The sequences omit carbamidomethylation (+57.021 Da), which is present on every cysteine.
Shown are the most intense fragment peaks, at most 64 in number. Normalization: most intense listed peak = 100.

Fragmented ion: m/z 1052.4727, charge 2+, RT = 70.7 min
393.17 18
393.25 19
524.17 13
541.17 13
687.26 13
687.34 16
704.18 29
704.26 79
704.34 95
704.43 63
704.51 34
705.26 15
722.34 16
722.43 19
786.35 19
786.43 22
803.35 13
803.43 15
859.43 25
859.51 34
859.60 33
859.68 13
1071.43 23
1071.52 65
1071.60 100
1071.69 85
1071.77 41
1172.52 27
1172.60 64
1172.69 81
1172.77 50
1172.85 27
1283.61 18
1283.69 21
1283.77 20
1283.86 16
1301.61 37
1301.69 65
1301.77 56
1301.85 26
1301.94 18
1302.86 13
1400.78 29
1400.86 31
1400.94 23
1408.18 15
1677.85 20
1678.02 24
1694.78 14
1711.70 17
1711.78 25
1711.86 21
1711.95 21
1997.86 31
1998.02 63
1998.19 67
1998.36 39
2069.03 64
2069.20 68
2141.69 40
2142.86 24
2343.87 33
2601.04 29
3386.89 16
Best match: (pyro)-QNSNNYVETPDHTIDAFR [0.99]
Mods: cyclisation to pyroglutamate on the N-terminus
Elemental formula: C90H130N26O33
Error: +0.7 ppm
Annotated peaks: 393.25 is y3, 524.17 is b5-NH3, 541.17 is b5, 687.34 is b6-NH3, 704.34 is b6, 722.43 is y6, 786.43 is b7-NH3, 803.43 is b7, 859.51 is y7, 1071.60 is y9, 1172.69 is y10, 1283.69 is y11-H2O, 1301.69 is y11, 1400.86 is y12, 1678.02 is y14, 1694.78 is b15-NH3, 1711.78 is b15

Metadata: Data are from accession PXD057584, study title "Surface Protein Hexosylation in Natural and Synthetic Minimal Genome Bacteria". Organisms in this study: Mycoplasmoides genitalium G37 and Mycoplasma mycoides subsp. capri str. GM12. Digest: trypsin. The data come from LTQ Orbitrap Velos Pro. The fragment scans are low resolution (about ±0.5 m/z).